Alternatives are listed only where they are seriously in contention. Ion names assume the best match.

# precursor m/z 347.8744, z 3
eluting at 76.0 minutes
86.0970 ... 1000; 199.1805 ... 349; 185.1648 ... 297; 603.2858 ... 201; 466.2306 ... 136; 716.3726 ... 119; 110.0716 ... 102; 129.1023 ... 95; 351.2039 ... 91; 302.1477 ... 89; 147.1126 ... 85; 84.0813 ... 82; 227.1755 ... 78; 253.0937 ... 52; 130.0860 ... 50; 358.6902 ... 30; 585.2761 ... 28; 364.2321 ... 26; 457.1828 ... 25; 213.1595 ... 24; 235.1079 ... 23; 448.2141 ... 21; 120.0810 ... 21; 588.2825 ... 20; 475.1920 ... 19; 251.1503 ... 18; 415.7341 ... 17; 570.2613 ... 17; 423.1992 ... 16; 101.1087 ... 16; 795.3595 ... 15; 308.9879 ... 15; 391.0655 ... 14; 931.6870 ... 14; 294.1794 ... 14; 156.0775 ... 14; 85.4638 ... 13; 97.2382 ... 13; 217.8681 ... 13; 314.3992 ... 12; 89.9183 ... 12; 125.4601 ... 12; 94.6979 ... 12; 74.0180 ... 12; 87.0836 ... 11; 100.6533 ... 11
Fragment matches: y1 +K 147.1126; y2 +F 294.1794; y3 +G 351.2039; y4 +N(deam) 466.2306; y5 +H 603.2858; y5^2+ 302.1477; y6 +I 716.3726; y6^2+ 358.6902; b2 +VI 213.1595; y1-H2O 129.1023; y1-NH3 130.0860; a2 185.1648; internal II-CO 199.1805; internal II 227.1755; internal IH 251.1503; internal HN(deam) 253.0937; internal IIH 364.2321; internal IHN(deam)G 423.1992; internal HN(deam)GF 457.1828; immonium K-NH3 84.0813; immonium L/I 86.0970; immonium K 101.1087; immonium H 110.0716; immonium F 120.0810
ID: VIIIHN(deam)GFK
Probability correct: 99%
PTMs: deamidation on N6 | Elemental formula: C50H80N12O12 | From protein: ATP synthase gamma chain (atpG, P56082) | Residues: 176-184 | Organism: Helicobacter pylori | Observed mass: 1040.601 Da

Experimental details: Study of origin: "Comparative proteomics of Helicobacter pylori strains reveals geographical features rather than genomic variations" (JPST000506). Conditions of this sample: organism: Helicobacter pylori. The digesting enzyme was trypsin.